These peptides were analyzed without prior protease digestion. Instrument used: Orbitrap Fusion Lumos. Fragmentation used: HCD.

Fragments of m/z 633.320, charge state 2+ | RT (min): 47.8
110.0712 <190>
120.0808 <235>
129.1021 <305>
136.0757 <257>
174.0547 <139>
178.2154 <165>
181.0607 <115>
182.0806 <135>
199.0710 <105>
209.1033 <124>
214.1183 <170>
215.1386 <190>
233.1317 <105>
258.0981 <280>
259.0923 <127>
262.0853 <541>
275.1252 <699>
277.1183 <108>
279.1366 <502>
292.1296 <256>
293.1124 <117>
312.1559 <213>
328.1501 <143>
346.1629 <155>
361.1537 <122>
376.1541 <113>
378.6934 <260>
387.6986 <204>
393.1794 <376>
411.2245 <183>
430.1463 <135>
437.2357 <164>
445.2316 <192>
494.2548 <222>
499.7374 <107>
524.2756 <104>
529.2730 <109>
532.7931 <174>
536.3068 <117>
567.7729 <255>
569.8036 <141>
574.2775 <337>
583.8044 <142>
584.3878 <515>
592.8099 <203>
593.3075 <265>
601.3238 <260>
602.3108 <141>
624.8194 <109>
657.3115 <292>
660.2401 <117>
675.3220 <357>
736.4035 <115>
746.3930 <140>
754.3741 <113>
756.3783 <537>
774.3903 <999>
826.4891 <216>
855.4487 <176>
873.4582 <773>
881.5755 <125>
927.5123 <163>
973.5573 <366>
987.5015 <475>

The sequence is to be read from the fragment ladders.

Charge 2+ and m/z 633.320 put the neutral mass of the precursor at 1264.625 Da.

b-ion series, N-terminus onward, starting at 1.007 (a proton):
b2 275.1252: +274.1179 = perhaps H + H
b3 346.1629: +71.0377 = A
b4 445.2316: +99.0687 = V
b5 574.2775: +129.0459 = E
b6 675.3220: +101.0445 = T
b7 774.3903: +99.0683 = V
b8 873.4582: +99.0679 = V
b9 987.5015: +114.0433 = N
MH+ less water exceeds the last b ion by 260.12, corresponding to a gap consistent with L/I + M(+15.99), or P + Y

So far the sequence reads <gap 274.1179>AVETVVN<gap 260.12>, with masses in place of the unread parts.

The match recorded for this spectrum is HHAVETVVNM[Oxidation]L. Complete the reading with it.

HH weighs 274.118, for the gap of 274.1179.
M[Oxidation]L weighs 260.119, for the gap of 260.12.
Whole peptide: calculated 1264.623 Da, measured 1264.625.

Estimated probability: 99%
Assignments: b7 at 774.39, b8 at 873.46, b2 at 275.13, NM[Oxidation] internal at 262.09, b7-18 at 756.38, y2 at 279.14, b9 at 987.50, y3 at 393.18, b6 at 675.32, b5 at 574.28, b6-18 at 657.31, b7-18^2 at 378.69, p-64^2 at 601.32, b10^2 at 567.77, b9^2 at 494.25, b7^2 at 387.70, b4 at 445.23, imm(H) at 110.07, y2-64 at 215.14, b8-18 at 855.45, VN internal at 214.12, b8^2 at 437.24, y9-64 at 927.51, b3 at 346.16, b3-18 at 328.15, a7 at 746.39, HA internal at 209.10, VNM[Oxidation] internal at 361.15, y3-17 at 376.15